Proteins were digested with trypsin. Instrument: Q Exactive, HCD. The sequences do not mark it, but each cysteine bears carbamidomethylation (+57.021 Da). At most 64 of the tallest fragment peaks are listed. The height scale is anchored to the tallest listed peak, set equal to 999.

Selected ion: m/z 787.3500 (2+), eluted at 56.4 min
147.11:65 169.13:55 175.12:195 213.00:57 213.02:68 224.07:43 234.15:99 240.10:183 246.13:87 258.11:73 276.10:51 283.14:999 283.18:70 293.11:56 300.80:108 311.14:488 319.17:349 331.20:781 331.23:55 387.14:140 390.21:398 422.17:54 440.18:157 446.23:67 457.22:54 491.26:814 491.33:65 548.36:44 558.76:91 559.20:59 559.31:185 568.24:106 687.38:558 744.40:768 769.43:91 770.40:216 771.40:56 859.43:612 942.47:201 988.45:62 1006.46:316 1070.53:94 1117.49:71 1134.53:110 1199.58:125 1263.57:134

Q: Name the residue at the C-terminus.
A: Arginine (R).

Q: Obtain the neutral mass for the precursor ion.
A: By the relation M = (m/z − 1.00728) × 2, M is 1572.685 Da.

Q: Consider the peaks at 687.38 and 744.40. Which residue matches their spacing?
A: Observed difference: 57.02. Matching residue: glycine (G). Residue mass: 57.02.

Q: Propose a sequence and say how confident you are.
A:
1) FYEQM[+15.9949]N[+0.9840]GPVTAGSR (firm, 99%)

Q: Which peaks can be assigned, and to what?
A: y(1) (175.12), EQ-18 internal (240.10), EQ internal (258.11), QM[+15.9949] internal (276.10), a(2) (283.14), YE internal (293.11), b(2) (311.14), y(3) (319.17), y(4) (390.21), b(3)-18 (422.17), b(3) (440.18), y(5) (491.26), y(11)-18^2 (558.76), b(4) (568.24), y(7) (687.38), y(8) (744.40), y(9) (859.43), y(10)-18 (988.45), y(10) (1006.46), y(11)-64 (1070.53), y(11)-17 (1117.49), y(11) (1134.53), y(12) (1263.57)